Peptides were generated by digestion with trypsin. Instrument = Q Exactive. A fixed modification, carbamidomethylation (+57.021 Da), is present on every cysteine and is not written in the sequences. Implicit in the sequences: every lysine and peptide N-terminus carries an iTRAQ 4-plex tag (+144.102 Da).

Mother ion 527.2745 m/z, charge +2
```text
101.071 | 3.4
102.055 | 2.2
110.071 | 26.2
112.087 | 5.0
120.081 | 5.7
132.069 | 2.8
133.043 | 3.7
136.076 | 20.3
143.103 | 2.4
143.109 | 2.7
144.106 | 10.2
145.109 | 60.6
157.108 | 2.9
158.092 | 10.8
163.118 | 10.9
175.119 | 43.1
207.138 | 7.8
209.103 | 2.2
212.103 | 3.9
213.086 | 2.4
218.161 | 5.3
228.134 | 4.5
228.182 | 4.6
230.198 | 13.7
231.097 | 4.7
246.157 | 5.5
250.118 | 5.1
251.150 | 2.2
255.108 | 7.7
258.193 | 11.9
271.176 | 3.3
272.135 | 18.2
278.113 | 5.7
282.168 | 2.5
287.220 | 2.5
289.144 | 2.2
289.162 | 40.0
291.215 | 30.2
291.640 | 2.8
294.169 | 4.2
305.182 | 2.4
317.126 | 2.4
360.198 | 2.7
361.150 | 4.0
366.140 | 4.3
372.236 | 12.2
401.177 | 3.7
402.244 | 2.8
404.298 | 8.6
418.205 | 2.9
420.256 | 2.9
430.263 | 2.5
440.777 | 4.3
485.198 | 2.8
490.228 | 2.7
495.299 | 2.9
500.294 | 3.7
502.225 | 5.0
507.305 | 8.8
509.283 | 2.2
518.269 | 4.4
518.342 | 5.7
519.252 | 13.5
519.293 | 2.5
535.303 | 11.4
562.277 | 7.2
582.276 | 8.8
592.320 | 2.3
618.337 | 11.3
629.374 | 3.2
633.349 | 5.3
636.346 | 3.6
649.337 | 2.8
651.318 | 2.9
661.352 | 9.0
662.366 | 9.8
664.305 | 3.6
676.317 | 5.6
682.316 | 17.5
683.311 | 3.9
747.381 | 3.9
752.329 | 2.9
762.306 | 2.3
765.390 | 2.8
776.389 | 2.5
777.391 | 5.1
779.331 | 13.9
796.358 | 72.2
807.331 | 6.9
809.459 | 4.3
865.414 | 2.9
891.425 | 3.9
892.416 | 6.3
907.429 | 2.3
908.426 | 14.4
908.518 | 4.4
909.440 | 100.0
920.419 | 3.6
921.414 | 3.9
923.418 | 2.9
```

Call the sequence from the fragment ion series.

The 2+ precursor ion, m/z 527.2745, has neutral mass 1052.534 Da.

Reading from the C-terminal end, the y series starts at water plus a proton (19.018):
y1 175.119: +156.101 = R
y2 289.162: +114.043 = N
y3 418.205: +129.043 = E
y4 519.252: +101.047 = T
y5 682.316: +163.064 = Y
y6 796.358: +114.042 = N
Between the last y ion and the whole peptide (MH+): 257.18 = L/I with the terminal +144.10

b ladder as read from the N-terminus, with a proton (1.007) as the base:
b1 258.193: +257.186 = L/I with the terminal +144.10
b2 372.236: +114.043 = N
b3 535.303: +163.067 = Y
b4 636.346: +101.043 = T
b5 765.390: +129.044 = E
Delta (MH+ - H2O - last b): 270.14 = maybe N + R; order not shown

The peptide assignment is INYTENR, for which the calculated mass is 1052.537 Da. The ladders do not distinguish L from I.

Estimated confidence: 0.99
Peaks accounted for: 102.055 [Imm-E]; 112.087 [Imm-R-17]; 136.076 [Imm-Y]; 145.109 [cleaved tag]; 157.108 [y1-18]; 158.092 [y1-17]; 175.119 [y1]; 230.198 [a1]; 258.193 [b1]; 272.135 [y2-17]; 289.162 [y2]; 372.236 [b2]; 401.177 [y3-17]; 418.205 [y3]; 502.225 [y4-17]; 507.305 [a3]; 518.269 [prec-18(2+)]; 519.252 [y4]; 535.303 [b3]; 618.337 [b4-18]; 636.346 [b4]; 664.305 [y5-18]; 682.316 [y5]; 747.381 [b5-18]; 765.390 [b5]; 779.331 [y6-17]; 796.358 [y6]